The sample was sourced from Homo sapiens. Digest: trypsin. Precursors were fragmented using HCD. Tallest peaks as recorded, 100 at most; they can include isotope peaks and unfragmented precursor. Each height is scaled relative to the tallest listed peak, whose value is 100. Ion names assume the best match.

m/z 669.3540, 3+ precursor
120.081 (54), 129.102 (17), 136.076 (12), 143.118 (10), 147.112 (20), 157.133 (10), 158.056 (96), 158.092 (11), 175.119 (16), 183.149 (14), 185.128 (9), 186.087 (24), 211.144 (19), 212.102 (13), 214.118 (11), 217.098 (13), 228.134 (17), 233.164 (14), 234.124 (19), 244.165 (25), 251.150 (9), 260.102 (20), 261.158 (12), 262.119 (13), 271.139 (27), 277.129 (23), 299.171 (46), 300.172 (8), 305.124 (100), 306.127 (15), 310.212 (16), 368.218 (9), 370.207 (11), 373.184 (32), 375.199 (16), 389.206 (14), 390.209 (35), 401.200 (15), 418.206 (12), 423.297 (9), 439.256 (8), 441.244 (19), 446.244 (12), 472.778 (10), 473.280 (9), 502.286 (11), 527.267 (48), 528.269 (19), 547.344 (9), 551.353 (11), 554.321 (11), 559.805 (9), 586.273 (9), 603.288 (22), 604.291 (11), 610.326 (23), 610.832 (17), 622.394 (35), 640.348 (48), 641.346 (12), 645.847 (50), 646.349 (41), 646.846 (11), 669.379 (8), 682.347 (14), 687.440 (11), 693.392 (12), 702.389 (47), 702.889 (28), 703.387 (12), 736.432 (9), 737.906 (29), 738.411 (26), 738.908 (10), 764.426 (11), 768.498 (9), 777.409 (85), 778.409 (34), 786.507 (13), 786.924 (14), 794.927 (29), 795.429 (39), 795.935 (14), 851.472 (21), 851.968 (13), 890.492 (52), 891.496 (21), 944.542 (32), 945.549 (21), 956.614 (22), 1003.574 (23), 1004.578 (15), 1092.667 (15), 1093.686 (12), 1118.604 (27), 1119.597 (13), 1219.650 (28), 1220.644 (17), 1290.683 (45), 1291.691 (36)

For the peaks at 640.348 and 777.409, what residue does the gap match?
Subtraction gives 137.061, which matches the residue mass of histidine (H) (137.059).

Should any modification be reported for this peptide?
Yes. Modification(s): carbamylation on the N-terminus.

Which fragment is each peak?
175.119 is y1+, 390.209 is y3+, 527.267 is y4+, 640.348 is y5+, 777.409 is y6+, 389.206 is y6++, 890.492 is y7+, 1003.574 is y8+, 1118.604 is y9+, 559.805 is y9++, 1219.650 is y10+, 610.326 is y10++, 1290.683 is y11+, 645.847 is y11++, 702.389 is y12++, 737.906 is y13++, 794.927 is y14++, 851.472 is y15++, 158.056 is b1+, 305.124 is b2+, 418.206 is b3+, 603.288 is b5+, 158.092 is y1-NH3+, 373.184 is y3-NH3+, 277.129 is a2+, 157.133 is int(AI-CO), 185.128 is int(AI), 186.087 is int(NA), 228.134 is int(LN), 233.164 is int(FL-CO), 251.150 is int(IH), 261.158 is int(FL), 299.171 is int(LNA), 370.207 is int(NAIA), 375.199 is int(FLN), 401.200 is int(IATD), 120.081 is imm F, 300.172 is int(LNA) M+1, 306.127 is b2+ M+1, 528.269 is y4+ M+1, 604.291 is b5+ M+1, 610.832 is y10++ M+1, 641.346 is y5+ M+1, 646.349 is y11++ M+1, 646.846 is y11++ M+2, 702.889 is y12++ M+1, 703.387 is y12++ M+2, 738.411 is y13++ M+1, 738.908 is y13++ M+2, 778.409 is y6+ M+1, 795.429 is y14++ M+1, 795.935 is y14++ M+2, 851.968 is y15++ M+1, 891.496 is y7+ M+1, 1004.578 is y8+ M+1, 1220.644 is y10+ M+1, 1291.691 is y11+ M+1

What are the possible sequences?
(+43.01)-NFLNAIATDIIHLHSQR [high, 99%]

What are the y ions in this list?
y1, y3, y4, y5, y6, y7, y8, y9, y10, y11, y12, y13, y14 and y15.

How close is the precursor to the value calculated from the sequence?
From the calculated m/z, 669.3571, an error of -4.6 ppm follows.

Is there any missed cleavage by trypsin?
No missed cleavages.